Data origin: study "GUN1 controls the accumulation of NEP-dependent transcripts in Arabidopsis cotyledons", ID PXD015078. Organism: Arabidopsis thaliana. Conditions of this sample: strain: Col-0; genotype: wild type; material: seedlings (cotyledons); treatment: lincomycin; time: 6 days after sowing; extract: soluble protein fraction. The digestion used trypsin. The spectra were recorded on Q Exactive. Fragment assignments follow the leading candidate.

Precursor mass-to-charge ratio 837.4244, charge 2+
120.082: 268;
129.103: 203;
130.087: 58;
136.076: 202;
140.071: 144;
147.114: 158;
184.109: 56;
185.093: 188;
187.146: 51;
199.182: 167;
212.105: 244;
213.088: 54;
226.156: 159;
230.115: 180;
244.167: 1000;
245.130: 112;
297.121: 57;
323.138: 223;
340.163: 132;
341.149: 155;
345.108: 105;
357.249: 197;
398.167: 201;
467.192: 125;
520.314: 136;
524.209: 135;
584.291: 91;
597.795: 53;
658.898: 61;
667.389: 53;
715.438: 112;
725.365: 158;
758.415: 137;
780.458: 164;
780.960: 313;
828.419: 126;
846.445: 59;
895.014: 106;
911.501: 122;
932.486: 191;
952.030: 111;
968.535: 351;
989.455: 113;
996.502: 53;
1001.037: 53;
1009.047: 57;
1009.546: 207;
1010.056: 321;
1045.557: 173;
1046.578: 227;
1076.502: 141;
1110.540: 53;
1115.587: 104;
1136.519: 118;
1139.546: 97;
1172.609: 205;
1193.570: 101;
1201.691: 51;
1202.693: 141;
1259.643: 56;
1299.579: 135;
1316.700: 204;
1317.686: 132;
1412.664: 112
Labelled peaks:
y1+ 147.114
y2+ 244.167
y3+ 357.249
y4+ 520.314
y5+ 667.389
y7+ 911.501
y8+ 968.535
y9+ 1115.587
y10+ 1172.609
y11+ 1259.643
b2+ 230.115
y1-H2O+ 129.103
y1-NH3+ 130.087
y2-H2O+ 226.156
b2-H2O+ 212.105
b2-NH3+ 213.088
b3-H2O+ 340.163
b3-NH3+ 341.149
b4-NH3+ 398.167
b10-H2O+ 989.455
b11-H2O+ 1136.519
b12-H2O+ 1299.579
b13-H2O+ 1412.664
parent-H2O++ 828.419
int. PF 245.130
imm F 120.082
imm Y 136.076
Ranked matches:
1. QTQGSGFGPFFYLPK (confidence 99%)
Modifications: none
Molecular formula: C81H112N18O21
Calculated monoisotopic mass: 1672.8249 Da
Precursor mass error: +5.6 ppm
Intensity explained: 51%
Bond coverage: 11 of 14
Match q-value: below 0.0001
Organism: Arabidopsis thaliana
Observed mass: 1672.834 Da